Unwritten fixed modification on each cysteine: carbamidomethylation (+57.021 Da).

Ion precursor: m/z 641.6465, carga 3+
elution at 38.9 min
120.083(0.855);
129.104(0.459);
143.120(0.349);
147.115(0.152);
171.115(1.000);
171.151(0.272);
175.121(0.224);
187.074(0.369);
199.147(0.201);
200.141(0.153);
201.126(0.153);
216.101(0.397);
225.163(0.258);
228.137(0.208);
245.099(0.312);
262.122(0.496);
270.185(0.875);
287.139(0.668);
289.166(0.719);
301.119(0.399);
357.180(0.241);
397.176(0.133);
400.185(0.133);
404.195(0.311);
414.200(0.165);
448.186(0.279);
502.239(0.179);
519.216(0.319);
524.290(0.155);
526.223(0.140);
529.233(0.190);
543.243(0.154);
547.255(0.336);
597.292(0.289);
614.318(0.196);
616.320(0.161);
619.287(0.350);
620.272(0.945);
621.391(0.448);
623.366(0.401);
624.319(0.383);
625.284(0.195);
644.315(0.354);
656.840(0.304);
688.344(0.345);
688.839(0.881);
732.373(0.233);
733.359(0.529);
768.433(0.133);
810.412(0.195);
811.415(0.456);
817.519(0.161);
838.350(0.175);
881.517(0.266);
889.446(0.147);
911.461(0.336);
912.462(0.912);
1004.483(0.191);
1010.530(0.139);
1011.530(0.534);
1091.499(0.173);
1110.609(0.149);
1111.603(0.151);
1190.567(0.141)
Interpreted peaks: y1 +R (175.121) | y2 +N (289.166) | y3 +D (404.195) | y4 +N(+0.98) (519.216) | y5 +T (620.272) | y6 +I (733.359) | y8 +GV (889.446) | y9 +D (1004.483) | y12(2+) +PM(+15.99)K (688.839) | b2 +AD (187.074) | b4 +FN (448.186) | b5 +V (547.255) | b6 +P (644.315) | b10 (1091.499) | b11 +V (1190.567) | y12-CH4SO(2+) (656.840) | a6 (616.320) | int GVI (270.185) | Imm-F (120.083)
Candidates, best first:
  ADFNVPM(+15.99)KDGVITN(+0.98)DNR (confidence 0.95)
Chemical formula: C80H127N23O30S
Calculated mass: 1921.8840 Da
Mass error: +17.5 ppm
Bond coverage: 13 of 16
Observed mass: 1921.918 Da
Order taken from the database: A1-D2, F3-N4, M7-K8

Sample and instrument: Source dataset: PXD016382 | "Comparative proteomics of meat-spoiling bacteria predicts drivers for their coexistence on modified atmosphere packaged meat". Experimental condition: material: bacterial cells; medium: meat simulation medium; time: exponential growth phase. The proteins underwent trypsin digestion. Run on Q Exactive HF-X, fragmented with HCD.